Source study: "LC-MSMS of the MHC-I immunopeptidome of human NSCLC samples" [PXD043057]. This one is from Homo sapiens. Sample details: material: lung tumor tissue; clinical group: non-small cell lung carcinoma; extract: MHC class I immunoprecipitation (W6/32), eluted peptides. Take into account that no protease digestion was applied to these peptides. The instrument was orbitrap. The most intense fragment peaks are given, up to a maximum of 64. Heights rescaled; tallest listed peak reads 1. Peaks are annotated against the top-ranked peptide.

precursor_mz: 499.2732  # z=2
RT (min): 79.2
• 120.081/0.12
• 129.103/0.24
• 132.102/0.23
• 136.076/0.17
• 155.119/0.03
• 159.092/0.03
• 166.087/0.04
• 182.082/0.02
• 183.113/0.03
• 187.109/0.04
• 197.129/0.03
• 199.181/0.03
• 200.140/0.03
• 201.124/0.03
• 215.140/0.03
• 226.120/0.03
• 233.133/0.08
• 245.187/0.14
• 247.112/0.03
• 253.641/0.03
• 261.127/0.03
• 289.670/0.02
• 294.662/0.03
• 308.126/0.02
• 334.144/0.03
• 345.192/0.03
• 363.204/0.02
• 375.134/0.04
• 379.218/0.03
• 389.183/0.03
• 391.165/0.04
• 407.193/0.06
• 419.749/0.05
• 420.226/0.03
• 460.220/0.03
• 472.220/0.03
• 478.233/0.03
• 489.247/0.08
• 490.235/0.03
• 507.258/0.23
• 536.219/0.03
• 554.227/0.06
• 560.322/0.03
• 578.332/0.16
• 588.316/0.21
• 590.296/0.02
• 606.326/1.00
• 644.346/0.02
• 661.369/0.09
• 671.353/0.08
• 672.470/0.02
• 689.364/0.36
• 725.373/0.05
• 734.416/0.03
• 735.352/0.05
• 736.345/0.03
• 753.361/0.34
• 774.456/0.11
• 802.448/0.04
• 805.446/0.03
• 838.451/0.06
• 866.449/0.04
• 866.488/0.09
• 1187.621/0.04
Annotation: 132.10 (y1 +L), 245.19 (y2 +I), 200.14 (b2 +KA), 363.20 (b3 +Y), 420.23 (b4 +G), 507.26 (b5 +S), 606.33 (b6 +V), 753.36 (b7 +M(ox)), 866.45 (b8 +I), 734.42 (y7-CH4SO), 805.45 (y8-CH4SO), 183.11 (b2-NH3), 345.19 (b3-H2O), 489.25 (b5-H2O), 490.24 (b5-NH3), 588.32 (b6-H2O), 294.66 (b6-H2O 2+), 689.36 (b7-CH4SO), 735.35 (b7-H2O), 802.45 (b8-CH4SO), 578.33 (a6), 838.45 (a8), 187.11 (int(SV)), 233.13 (int(M(ox)I-CO)), 247.11 (int(VM(ox))), 261.13 (int(M(ox)I)), 308.13 (int(YGS)), 334.14 (int(SVM(ox))), 391.17 (int(GSVM(ox))), 407.19 (int(YGSV)), 136.08 (imm(Y))
Shortlist:
  KAYGSVM(ox)IL: very high
Modified residues: oxidation on M7
Elemental formula: C45H76N10O13S
Calculated monoisotopic mass: 996.5314 Da
Explained intensity: 70%
Bond coverage: 7 of 8
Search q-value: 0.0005
Protein match: Calcium-activated chloride channel regulator 2 (CLCA2, Q9UQC9)
Position in protein: 409-417
Species: Homo sapiens
Neutral mass: 996.532 Da
Stretches of unproven order: K1-A2